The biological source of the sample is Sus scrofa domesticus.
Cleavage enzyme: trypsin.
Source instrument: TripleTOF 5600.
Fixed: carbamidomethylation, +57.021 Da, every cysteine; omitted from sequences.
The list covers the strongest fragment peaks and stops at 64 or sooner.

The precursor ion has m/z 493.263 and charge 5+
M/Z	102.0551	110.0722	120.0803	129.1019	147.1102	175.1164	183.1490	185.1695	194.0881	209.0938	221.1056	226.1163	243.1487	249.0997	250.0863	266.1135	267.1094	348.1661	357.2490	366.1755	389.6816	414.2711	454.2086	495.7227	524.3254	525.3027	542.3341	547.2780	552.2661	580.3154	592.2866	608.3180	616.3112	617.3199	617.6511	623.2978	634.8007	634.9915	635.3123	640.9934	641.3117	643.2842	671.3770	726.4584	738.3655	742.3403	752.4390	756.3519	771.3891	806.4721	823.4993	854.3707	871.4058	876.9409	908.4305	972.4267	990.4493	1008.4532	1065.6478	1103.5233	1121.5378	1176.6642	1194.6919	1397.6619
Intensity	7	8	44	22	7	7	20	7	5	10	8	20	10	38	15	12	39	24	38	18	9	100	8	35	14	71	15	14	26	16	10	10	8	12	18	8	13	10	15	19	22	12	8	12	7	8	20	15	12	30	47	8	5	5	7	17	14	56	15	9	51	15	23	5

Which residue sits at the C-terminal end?
The residue is lysine (K).

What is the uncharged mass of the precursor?
First m/z − 1.00728, then × 5: 2461.279 Da.

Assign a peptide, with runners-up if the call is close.
EHVFQHETLFENKPLAQGPLK
Match confidence: 99%
Alternative assignments: n/a

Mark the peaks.
a1 = 102.06; Imm-H = 110.07; Imm-F = 120.08; y1-18 = 129.10; y1 = 147.11; b2-18 = 249.10; b2 = 267.11; b3-18 = 348.17; y3 = 357.25; b3 = 366.18; b6^2+ = 389.68; y4 = 414.27; b7^2+ = 454.21; b8-18^2+ = 495.72; y5-17 = 525.30; y5 = 542.33; b9-18^2+ = 552.27; b15^3+ = 617.32; b15^3+ isotope = 617.65; b5-18 = 623.30; b10^2+ = 634.80; b16^3+ = 640.99; b5 = 641.31; y12^2+ = 671.38; y7 = 726.46; b12^2+ = 756.35; y8-17 = 806.47; y8 = 823.50; b8-18 = 990.45; b8 = 1008.45; y10 = 1065.65; b9-18 = 1103.52; b9 = 1121.54; y11-18 = 1176.66; y11 = 1194.69; b11 = 1397.66

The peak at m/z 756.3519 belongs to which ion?
m/z 756.3519 is due to b12^2+, that is, the first 12 residues (EHVFQHETLFEN), charge 2+.

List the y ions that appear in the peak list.
y1, y3, y4, y5, y7, y8, y10, y11 and y12.